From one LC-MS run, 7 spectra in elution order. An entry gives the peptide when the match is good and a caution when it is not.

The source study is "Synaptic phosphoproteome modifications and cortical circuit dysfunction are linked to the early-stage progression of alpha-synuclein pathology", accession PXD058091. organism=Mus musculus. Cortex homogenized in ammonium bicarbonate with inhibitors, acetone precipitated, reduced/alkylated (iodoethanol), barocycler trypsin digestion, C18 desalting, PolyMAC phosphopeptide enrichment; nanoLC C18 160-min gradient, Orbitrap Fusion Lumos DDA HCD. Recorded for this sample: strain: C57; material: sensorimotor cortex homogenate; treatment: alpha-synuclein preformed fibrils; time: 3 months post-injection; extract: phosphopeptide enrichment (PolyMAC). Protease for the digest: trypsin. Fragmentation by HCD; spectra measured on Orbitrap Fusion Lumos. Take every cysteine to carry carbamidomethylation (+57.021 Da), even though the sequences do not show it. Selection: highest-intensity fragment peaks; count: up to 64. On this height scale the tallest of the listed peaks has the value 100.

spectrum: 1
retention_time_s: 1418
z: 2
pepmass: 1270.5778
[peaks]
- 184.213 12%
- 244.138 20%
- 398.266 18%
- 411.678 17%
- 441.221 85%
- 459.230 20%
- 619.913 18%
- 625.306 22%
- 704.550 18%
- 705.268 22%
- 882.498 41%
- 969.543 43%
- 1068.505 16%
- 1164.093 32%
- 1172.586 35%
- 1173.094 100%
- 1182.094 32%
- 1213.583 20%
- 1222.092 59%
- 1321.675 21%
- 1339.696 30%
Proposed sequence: RSSQPS[Phospho]PTT[Phospho]VPASDSPPAKQDVK, 0.25 or RSSQPS[Phospho]PT[Phospho]TVPASDSPPAKQDVK, 0.15 or RSS[Phospho]QPS[Phospho]PTTVPASDSPPAKQDVK, 0.10 or RS[Phospho]SQPS[Phospho]PTTVPASDSPPAKQDVK, 0.10 or anything else, 0.40
Annotated peaks (first sequence):
441.221 → b4-H2O
969.543 → y9
882.498 → y8
1339.696 → y13
625.306 → b6-H3PO4
705.268 → b6-H2O
1321.675 → y13-H2O
244.138 → b2
459.230 → b4

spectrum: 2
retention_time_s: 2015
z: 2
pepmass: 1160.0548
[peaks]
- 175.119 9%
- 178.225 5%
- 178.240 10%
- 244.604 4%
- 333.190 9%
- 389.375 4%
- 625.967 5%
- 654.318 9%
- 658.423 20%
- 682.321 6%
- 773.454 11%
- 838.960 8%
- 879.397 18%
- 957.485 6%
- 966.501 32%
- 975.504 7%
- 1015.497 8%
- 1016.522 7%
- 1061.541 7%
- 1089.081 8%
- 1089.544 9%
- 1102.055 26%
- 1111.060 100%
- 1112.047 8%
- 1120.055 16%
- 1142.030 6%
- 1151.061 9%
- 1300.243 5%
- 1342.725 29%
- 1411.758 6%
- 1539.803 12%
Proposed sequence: TSTPTGHGAS[Phospho]PTKQDDLVISAR, 0.90
Elemental formula: C93H156N29O38P
Theoretical neutral mass: 2318.0904 Da
Precursor mass error: +2.0 ppm
Bond coverage: 8 of 21
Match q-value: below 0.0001
From protein: Diacylglycerol lipase-alpha (Dagla, Q6WQJ1)
Stretches of unproven order: T1-T3, P4-H7, G8-S10, P11-K13, Q14-D15, L17-I19, S20-A21
Annotated peaks:
1111.060 → p-H3PO4++
966.501 → y19-H3PO4++
1342.725 → y12
658.423 → y6
879.397 → b10-H3PO4
1539.803 → y15-H3PO4
773.454 → y7
654.318 → a7
175.119 → y1
1151.061 → p-H2O++
333.190 → y3
1015.497 → y19++
1016.522 → y9
1411.758 → y13-H3PO4
682.321 → b7

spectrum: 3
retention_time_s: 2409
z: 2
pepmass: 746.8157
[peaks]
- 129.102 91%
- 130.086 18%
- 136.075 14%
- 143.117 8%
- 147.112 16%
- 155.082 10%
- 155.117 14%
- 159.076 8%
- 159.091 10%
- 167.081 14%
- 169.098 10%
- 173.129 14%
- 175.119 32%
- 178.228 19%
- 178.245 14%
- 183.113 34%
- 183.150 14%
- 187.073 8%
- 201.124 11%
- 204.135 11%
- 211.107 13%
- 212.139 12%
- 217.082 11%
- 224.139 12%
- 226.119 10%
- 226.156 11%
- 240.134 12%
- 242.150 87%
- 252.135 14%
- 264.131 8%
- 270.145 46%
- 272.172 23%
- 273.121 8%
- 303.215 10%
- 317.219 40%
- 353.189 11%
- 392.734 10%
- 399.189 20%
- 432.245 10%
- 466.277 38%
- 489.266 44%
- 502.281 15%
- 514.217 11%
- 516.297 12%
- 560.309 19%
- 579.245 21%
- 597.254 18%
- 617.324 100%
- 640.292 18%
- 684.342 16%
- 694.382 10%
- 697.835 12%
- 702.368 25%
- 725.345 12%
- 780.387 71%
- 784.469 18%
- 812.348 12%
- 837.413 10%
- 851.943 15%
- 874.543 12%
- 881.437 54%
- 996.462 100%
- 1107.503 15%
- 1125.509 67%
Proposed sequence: SS[Phospho]LEDTYGAGDGLK, 0.60 or S[Phospho]SLEDTYGAGDGLK, 0.40
From protein: IQ motif and SEC7 domain-containing protein 2 (Iqsec2, Q5DU25)
Annotated peaks (first sequence):
996.462 → y10
617.324 → y7
129.102 → y1-H2O
780.387 → y8
1125.509 → y11
881.437 → y9
270.145 → b3-H3PO4
489.266 → y5
317.219 → y3
399.189 → b4-H3PO4
130.086 → y1-NH3
147.112 → y1
1107.503 → y11-H2O
136.075 → imm Y
514.217 → b5-H3PO4
217.082 → int DT
432.245 → y4

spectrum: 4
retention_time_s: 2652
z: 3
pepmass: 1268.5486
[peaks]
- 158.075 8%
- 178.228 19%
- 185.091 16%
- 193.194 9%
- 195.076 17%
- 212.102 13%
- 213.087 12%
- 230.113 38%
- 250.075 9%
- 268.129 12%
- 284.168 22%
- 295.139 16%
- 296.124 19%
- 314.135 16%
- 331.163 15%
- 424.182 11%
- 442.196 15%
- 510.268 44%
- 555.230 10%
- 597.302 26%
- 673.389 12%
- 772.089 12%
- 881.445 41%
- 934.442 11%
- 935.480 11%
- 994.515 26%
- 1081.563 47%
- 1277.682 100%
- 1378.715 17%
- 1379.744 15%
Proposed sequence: ETTQPETCDGHGCETVS[Phospho]PSNSATPVSLGVQSPEHK, 0.25 or ETTQPETCDGHGCETVSPS[Phospho]NSATPVSLGVQSPEHK, 0.10 or ETTQPETCDGHGCETVSPSNS[Phospho]ATPVSLGVQSPEHK, 0.05 or ETTQPETCDGHGCETVSPSNSAT[Phospho]PVSLGVQSPEHK, 0.05 or anything else, 0.55
Annotated peaks (first sequence):
1277.682 → y12
1081.563 → y10
510.268 → y4
881.445 → y8
230.113 → int TQ
597.302 → y5
994.515 → y9
284.168 → y2
1378.715 → y13
314.135 → b3-H2O
185.091 → int PS
331.163 → int TTQ
442.196 → b4-H2O
212.102 → int TQ-H2O
213.087 → b2-H2O

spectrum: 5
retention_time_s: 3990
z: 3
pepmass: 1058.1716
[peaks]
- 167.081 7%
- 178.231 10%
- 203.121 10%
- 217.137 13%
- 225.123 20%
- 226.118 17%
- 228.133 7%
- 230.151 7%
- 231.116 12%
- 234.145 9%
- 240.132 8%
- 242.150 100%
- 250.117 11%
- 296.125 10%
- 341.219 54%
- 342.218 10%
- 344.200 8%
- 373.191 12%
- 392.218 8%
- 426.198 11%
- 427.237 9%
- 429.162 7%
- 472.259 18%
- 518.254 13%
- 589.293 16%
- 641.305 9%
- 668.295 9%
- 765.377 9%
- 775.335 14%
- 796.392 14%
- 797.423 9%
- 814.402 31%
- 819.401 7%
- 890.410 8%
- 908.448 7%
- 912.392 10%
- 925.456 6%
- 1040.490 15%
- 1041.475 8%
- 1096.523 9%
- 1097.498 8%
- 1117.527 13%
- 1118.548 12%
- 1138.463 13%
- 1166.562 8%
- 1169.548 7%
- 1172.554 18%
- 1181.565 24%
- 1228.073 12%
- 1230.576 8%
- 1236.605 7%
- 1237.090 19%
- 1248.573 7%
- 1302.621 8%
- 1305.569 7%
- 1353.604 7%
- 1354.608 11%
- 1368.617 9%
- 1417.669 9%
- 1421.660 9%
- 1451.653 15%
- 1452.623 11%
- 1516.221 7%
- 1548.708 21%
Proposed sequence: LQVMIQPSEDIVRPENGPEQPQAGS[Phospho]SASK, 0.75 or LQVMIQPSEDIVRPENGPEQPQAGSS[Phospho]ASK, 0.10
From protein: Sodium- and chloride-dependent GABA transporter 1 (Slc6a1, P31648)
Annotated peaks (first sequence):
242.150 → b2
341.219 → b3
814.402 → y9-H3PO4
1181.565 → y23-H3PO4++
225.123 → b2-NH3
472.259 → b4
589.293 → y7-H3PO4
518.254 → y6-H3PO4
373.191 → int MIQ
912.392 → y9
234.145 → y2
392.218 → y4
344.200 → int VMI
429.162 → int PSED

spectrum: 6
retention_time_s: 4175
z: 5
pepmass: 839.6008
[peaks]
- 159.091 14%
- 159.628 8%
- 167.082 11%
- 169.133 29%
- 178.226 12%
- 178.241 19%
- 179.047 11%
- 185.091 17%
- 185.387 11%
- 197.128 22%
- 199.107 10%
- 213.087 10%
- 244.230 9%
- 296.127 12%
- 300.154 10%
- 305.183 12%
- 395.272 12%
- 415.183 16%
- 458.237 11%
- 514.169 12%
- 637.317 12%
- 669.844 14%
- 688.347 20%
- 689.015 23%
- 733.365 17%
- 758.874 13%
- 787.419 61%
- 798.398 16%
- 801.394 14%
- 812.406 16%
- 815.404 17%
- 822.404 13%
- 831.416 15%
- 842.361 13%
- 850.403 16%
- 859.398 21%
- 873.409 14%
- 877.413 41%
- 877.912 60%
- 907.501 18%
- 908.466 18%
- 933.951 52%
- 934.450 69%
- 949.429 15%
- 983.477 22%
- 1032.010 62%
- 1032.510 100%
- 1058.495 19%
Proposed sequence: EEKPEVQS[Phospho]PVKAEWPSETPVLCQQCGGRPGVTFTSAK, 0.60 or anything else, 0.40
Annotated peaks:
1032.510 → y19++ isotope
934.450 → y17++ isotope
1032.010 → y19++
877.912 → y16++ isotope
933.951 → y17++
877.413 → y16++
983.477 → y18++
859.398 → b14++
688.347 → y19+++
907.501 → y9
733.365 → y14++
185.091 → b3-H2O++
850.403 → b14-H2O++
415.183 → int PSET
159.091 → imm W
822.404 → b7-H2O
305.183 → y3
637.317 → y6-NH3

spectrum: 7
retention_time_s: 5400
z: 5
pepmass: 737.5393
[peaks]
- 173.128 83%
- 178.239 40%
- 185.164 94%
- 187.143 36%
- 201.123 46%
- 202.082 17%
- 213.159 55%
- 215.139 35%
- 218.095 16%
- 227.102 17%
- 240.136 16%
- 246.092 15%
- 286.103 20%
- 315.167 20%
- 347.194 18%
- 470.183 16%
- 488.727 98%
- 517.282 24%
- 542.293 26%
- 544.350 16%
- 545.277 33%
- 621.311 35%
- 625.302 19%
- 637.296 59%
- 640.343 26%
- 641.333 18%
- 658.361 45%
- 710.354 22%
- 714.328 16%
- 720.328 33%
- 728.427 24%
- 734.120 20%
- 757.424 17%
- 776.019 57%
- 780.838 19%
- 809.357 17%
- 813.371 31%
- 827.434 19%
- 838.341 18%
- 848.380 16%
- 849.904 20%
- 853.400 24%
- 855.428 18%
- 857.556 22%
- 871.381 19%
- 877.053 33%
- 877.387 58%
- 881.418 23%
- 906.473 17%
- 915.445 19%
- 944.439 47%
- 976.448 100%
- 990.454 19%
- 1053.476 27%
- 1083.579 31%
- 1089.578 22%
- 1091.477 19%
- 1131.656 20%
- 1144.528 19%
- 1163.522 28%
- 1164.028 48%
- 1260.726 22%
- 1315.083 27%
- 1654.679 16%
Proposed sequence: VILSNMVSISSEPFGHLVDDGDIS[Phospho]DPEEHHAEK, 0.90
Elemental formula: C155H240N41O59PS
Theoretical neutral mass: 3682.6498 Da
Precursor mass error: +2.8 ppm
Bond coverage: 8 of 32
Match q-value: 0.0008
From protein: EARP and GARP complex-interacting protein 1 (Eipr1, Q8K0G5)
Stretches of unproven order: V1-I2, L3-M6, S8-L17, V18-S24, P26-E28, A31-K33
Annotated peaks:
976.448 → y8
488.727 → y8++
185.164 → a2
173.128 → int LS-CO
637.296 → y11-H3PO4++
213.159 → b2
1164.028 → y21-H3PO4++ isotope
201.123 → int LS
658.361 → b6
621.311 → y5
1163.522 → y21-H3PO4++
1315.083 → y24-H3PO4++
640.343 → b6-H2O
315.167 → int LSN
1091.477 → y9
827.434 → b8-NH3
780.838 → y14-H3PO4++
838.341 → y15-H3PO4++
641.333 → b6-NH3
347.194 → y3
906.473 → b17++
757.424 → b7
202.082 → int SN
227.102 → int EP
218.095 → int NM-CO
246.092 → int NM